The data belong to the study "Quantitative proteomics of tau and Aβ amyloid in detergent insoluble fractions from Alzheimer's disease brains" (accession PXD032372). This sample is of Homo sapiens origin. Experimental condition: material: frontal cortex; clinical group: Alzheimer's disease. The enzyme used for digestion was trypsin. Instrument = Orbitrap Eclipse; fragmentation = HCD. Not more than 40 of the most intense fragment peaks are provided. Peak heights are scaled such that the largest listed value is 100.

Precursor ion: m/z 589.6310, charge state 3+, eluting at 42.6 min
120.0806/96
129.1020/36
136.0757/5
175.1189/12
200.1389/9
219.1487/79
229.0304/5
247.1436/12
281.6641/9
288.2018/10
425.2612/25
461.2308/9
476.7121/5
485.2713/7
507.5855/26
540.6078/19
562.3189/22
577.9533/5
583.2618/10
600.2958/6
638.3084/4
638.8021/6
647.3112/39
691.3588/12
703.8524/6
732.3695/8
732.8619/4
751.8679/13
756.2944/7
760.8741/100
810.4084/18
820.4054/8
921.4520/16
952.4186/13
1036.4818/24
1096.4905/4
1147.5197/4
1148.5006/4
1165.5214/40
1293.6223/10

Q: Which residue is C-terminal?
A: Arginine (R)

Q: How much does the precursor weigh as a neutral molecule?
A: Applying (m/z − 1.00728) × 3 yields 1765.871 Da.

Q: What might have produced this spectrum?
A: FVGGIKEDTEEHHLR
Conf.: 0.99
Alternative assignments: nothing close

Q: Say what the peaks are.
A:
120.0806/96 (immonium F)
129.1020/36 (?)
136.0757/5 (?)
175.1189/12 (y1)
200.1389/9 (?)
219.1487/79 (a2)
229.0304/5 (?)
247.1436/12 (b2)
281.6641/9 (y4²⁺)
288.2018/10 (y2)
425.2612/25 (y3)
461.2308/9 (y7²⁺)
476.7121/5 (?)
485.2713/7 (?)
507.5855/26 (y13³⁺)
540.6078/19 (y14³⁺)
562.3189/22 (y4)
577.9533/5 (?)
583.2618/10 (y9²⁺)
600.2958/6 (?)
638.3084/4 (y10-H2O²⁺)
638.8021/6 (y10-NH3²⁺)
647.3112/39 (y10²⁺)
691.3588/12 (y5)
703.8524/6 (y11²⁺)
732.3695/8 (y12²⁺)
732.8619/4 (?)
751.8679/13 (y13-H2O²⁺)
756.2944/7 (?)
760.8741/100 (y13²⁺)
810.4084/18 (y14²⁺)
820.4054/8 (y6)
921.4520/16 (y7)
952.4186/13 (?)
1036.4818/24 (y8)
1096.4905/4 (?)
1147.5197/4 (y9-H2O)
1148.5006/4 (y9-NH3)
1165.5214/40 (y9)
1293.6223/10 (y10)